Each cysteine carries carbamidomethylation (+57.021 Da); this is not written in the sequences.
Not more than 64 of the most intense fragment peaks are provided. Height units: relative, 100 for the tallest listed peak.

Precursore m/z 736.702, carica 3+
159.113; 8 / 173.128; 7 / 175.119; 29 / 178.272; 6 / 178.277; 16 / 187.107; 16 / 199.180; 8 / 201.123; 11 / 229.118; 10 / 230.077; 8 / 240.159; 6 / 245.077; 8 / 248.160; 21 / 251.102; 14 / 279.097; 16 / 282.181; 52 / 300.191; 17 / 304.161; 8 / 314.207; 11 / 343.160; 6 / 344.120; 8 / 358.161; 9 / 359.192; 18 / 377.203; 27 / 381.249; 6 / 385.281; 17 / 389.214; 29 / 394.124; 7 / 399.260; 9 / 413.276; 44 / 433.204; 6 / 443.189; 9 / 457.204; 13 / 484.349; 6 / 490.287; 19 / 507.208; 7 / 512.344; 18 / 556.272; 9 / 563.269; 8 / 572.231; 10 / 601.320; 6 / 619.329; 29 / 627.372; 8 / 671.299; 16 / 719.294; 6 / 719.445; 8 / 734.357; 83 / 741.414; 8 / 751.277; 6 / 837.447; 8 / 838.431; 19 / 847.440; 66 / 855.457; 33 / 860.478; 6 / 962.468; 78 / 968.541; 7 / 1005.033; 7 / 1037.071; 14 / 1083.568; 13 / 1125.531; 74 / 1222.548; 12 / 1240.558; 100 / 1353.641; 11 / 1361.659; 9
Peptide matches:
1. VSLIVDNNLDYDLDEIETK: 99%
Mods: none; Elemental formula: C96H154N22O37; Calculated mass: 2207.0845 Da; Intensity explained: 83%; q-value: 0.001; Protein: DNA replication licensing factor MCM4 (MCM4, P30665); Location: 281-299; Protein's organism: Saccharomyces cerevisiae; Neutral mass: 2207.084 Da; Specificity: one end was not made by the enzyme
Fragment assignments:
159.113; 8 = a2 / 173.128; 7 = internal SL-CO / 175.119; 29 = none / 178.272; 6 = none / 178.277; 16 = none / 187.107; 16 = b2 / 199.180; 8 = none / 201.123; 11 = internal SL / 229.118; 10 = internal LD / 230.077; 8 = internal DN / 240.159; 6 = none / 245.077; 8 = internal DE / 248.160; 21 = y2 / 251.102; 14 = internal DY-CO / 279.097; 16 = internal DY / 282.181; 52 = b3-H2O / 300.191; 17 = b3 / 304.161; 8 = none / 314.207; 11 = internal SLI / 343.160; 6 = internal NLD / 344.120; 8 = internal DNN / 358.161; 9 = internal LDE / 359.192; 18 = y3-H2O / 377.203; 27 = y3 / 381.249; 6 = none / 385.281; 17 = a4 / 389.214; 29 = none / 394.124; 7 = internal DYD / 399.260; 9 = none / 413.276; 44 = b4 / 433.204; 6 = none / 443.189; 9 = internal VDNN / 457.204; 13 = internal DNNL / 484.349; 6 = a5 / 490.287; 19 = y4 / 507.208; 7 = internal LDYD / 512.344; 18 = b5 / 556.272; 9 = none / 563.269; 8 = y9(2+) / 572.231; 10 = none / 601.320; 6 = y5-H2O / 619.329; 29 = y5 / 627.372; 8 = b6 / 671.299; 16 = none / 719.294; 6 = none / 719.445; 8 = none / 734.357; 83 = y6 / 741.414; 8 = b7 / 751.277; 6 = none / 837.447; 8 = b8-H2O / 838.431; 19 = b8-NH3 / 847.440; 66 = y7 / 855.457; 33 = b8 / 860.478; 6 = none / 962.468; 78 = y8 / 968.541; 7 = b9 / 1005.033; 7 = none / 1037.071; 14 = none / 1083.568; 13 = b10 / 1125.531; 74 = y9 / 1222.548; 12 = y10-H2O / 1240.558; 100 = y10 / 1353.641; 11 = y11 / 1361.659; 9 = b12

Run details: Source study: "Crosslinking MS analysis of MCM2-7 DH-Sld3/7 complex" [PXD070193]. The sample was obtained from Saccharomyces cerevisiae. Cleaved with trypsin. The mass spectrometer used for acquisition was Orbitrap Fusion Lumos.